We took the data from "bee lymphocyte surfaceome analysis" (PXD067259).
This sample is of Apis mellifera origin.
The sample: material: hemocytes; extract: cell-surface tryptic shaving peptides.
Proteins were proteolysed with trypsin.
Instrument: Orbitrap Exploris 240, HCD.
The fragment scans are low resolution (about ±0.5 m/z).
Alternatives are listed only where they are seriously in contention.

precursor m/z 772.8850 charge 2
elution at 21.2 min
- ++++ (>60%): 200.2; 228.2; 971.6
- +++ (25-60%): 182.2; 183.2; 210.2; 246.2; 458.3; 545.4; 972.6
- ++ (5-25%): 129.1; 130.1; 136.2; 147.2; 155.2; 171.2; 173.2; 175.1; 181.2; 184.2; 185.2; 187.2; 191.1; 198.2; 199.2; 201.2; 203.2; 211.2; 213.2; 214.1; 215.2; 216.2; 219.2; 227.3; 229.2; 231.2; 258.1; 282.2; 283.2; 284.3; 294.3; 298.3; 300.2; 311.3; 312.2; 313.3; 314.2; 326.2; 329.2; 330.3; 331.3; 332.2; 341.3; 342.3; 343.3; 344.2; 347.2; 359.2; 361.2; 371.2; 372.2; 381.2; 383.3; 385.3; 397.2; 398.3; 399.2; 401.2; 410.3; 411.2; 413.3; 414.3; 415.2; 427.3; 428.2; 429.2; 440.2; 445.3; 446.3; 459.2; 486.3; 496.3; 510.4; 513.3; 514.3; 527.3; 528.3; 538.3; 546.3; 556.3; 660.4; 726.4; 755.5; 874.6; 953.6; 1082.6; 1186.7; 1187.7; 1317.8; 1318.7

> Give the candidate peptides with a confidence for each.
1) QVMSQPTLDSPDVK | 99%

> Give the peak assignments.
a2 = 200.2; y9 = 971.6; b2 = 228.2; y5 = 545.4; y4 = 458.3; y2 = 246.2; b2-18 = 210.2; y9 isotope = 972.6; b3-17 = 342.3; b4-18 = 428.2; y1 = 147.2; y1-18 = 129.1; y6 = 660.4; b3 = 359.2; b3-18 = 341.3; y5-18 = 527.3; y5 isotope = 546.3; y11 = 1186.7; b5-18 = 556.3; y9-18 = 953.6; y12 = 1317.8; y10-17 = 1082.6; y4 isotope = 459.2; y8 = 874.6; b4 = 446.3; y11 isotope = 1187.7; y12 isotope = 1318.7; y3 = 361.2; y9(2+) = 486.3